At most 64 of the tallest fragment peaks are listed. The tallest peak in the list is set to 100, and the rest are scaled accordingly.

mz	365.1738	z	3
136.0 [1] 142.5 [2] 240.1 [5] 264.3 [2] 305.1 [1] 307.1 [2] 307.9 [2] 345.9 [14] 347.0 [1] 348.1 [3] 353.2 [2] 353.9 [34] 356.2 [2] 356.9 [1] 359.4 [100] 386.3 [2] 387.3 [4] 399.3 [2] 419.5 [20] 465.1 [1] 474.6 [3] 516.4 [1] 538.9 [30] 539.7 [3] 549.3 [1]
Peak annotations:
m/z 359.4: p-H2O+++
m/z 419.5: y6++
m/z 345.9: y5++
m/z 240.1: b2-NH3+
m/z 387.3: b3-NH3+
m/z 348.1: b5++
m/z 264.3: y4++
First choice: QQFYQDHK (prob. 99%)
Molecular formula: C49H68N14O15
Mass error: +0.7 ppm
Explained intensity: 62%
Cleavages seen: 4 of 7
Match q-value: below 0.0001
Precursor neutral mass: 1092.500 Da
Order taken from the database: D6-K8

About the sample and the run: Organisms in this study: Bathymodiolus thermophilus and Bathymodiolus azoricus. The sample: material: gill tissue. Cleavage enzyme: trypsin. Low-resolution MS/MS; allow 0.5 m/z on fragment masses.